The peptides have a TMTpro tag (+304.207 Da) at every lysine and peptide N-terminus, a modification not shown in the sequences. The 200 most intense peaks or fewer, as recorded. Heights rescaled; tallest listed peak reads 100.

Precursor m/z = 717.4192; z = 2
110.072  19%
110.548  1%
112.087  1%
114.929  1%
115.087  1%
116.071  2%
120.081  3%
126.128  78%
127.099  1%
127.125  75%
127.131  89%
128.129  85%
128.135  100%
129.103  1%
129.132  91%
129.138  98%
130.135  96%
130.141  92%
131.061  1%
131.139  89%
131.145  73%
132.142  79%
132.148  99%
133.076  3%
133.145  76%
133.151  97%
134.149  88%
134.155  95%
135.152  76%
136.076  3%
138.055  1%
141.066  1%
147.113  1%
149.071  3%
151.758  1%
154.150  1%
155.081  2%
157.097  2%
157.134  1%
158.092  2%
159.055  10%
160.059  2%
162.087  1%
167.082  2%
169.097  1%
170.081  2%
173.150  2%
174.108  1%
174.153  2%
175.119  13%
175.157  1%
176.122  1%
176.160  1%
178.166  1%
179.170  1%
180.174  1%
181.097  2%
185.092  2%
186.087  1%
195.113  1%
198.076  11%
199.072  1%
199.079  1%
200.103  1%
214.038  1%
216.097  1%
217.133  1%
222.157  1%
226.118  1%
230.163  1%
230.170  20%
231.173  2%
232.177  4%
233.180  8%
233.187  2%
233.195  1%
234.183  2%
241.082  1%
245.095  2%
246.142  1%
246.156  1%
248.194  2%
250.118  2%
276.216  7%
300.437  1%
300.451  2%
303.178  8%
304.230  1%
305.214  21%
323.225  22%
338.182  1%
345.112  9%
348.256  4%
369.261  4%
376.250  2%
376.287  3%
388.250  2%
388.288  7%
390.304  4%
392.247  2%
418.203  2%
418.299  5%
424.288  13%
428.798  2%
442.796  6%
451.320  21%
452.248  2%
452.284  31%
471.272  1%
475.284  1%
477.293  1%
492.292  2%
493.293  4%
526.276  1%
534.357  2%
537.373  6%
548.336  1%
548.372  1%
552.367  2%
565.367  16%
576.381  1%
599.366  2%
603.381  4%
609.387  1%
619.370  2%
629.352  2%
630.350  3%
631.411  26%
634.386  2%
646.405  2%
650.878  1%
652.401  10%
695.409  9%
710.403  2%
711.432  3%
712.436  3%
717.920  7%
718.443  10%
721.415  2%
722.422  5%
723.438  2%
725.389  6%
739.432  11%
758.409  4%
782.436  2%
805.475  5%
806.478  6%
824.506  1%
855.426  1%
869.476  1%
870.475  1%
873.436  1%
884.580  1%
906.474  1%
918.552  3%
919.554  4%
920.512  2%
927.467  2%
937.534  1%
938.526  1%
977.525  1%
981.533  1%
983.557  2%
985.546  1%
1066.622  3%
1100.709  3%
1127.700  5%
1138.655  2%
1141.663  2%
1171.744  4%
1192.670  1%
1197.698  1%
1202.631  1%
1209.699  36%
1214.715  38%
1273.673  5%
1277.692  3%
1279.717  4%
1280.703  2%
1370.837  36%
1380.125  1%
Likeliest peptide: FISSPM(ox)K
Estimated probability: 45%
Next best: FISSP(ox)MK [5%]
Fragment matches for the leading candidate: 120.081 (Imm-F), 126.128 (tag reporter), 127.125 (tag reporter), 127.131 (tag reporter), 128.129 (tag reporter), 128.135 (tag reporter), 129.132 (tag reporter), 129.138 (tag reporter), 130.135 (tag reporter), 130.141 (tag reporter), 131.139 (tag reporter), 131.145 (tag reporter), 132.142 (tag reporter), 132.148 (tag reporter), 133.145 (tag reporter), 133.151 (tag reporter), 134.149 (tag reporter), 134.155 (tag reporter), 135.152 (tag reporter), 305.214 (intact tag), 424.288 (a1), 451.320 (y1), 452.284 (b1), 534.357 (y2-CH4SO), 537.373 (a2), 565.367 (b2), 631.411 (y3-CH4SO), 634.386 (b3-H2O), 652.401 (b3), 695.409 (y3), 711.432 (a4), 718.443 (y4-CH4SO), 721.415 (b4-H2O), 739.432 (b4), 782.436 (y4), 805.475 (y5-CH4SO), 869.476 (y5)

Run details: Material from Homo sapiens was analysed. Proteins were subjected to digestion with trypsin. Data were collected on Q Exactive HF-X. Processing: isotope clusters collapsed and converted to charge 1; other peaks left as measured.